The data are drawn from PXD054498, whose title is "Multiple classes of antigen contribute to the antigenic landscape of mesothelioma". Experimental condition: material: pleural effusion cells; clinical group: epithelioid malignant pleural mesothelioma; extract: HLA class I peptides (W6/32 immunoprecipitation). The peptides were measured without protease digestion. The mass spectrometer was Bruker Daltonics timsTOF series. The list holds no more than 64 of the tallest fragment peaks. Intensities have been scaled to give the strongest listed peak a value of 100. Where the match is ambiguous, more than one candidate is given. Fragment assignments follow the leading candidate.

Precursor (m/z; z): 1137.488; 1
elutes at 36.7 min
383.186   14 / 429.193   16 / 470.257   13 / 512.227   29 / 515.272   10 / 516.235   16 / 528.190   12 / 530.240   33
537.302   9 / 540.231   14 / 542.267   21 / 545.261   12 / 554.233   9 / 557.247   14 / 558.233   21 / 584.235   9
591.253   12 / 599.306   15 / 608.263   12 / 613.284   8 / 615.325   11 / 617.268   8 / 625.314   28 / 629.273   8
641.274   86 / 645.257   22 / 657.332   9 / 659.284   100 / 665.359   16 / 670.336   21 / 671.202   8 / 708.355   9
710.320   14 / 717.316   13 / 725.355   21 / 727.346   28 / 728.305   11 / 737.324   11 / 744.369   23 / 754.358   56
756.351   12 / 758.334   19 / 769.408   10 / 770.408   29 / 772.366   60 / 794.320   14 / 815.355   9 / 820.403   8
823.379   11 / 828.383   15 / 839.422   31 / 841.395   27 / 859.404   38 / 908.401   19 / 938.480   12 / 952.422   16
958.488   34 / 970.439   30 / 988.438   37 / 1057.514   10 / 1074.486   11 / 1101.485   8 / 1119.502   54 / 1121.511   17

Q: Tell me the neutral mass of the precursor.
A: 1136.481 Da, found by subtracting 1.00728 from the m/z and multiplying the difference by 1.

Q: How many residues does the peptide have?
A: 10 amino acid residues.

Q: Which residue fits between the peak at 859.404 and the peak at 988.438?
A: The gap comes to 129.034. The residue that fits is glutamate (E), residue mass 129.043.

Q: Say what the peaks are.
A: {"b6": 659.28, "b6-18": 641.27, "b7": 772.37, "b7-18": 754.36, "prec-18": 1119.50, "b8": 859.40, "b9": 988.44, "b5": 530.24, "b9-18": 970.44, "b5-18": 512.23, "b8-18": 841.40, "a7": 744.37, "internal IGEE": 429.19, "y7": 794.32, "y5": 608.26}

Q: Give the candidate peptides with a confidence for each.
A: ETIGEEISEM (0.99)

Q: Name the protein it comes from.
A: F-box only protein 38 (FBXO38, Q6PIJ6), residues 1148 to 1157.

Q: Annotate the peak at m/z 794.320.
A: m/z 794.320 represents y7, namely the last 7 residues (GEEISEM), charge 1+.

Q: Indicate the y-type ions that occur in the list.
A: y5 and y7.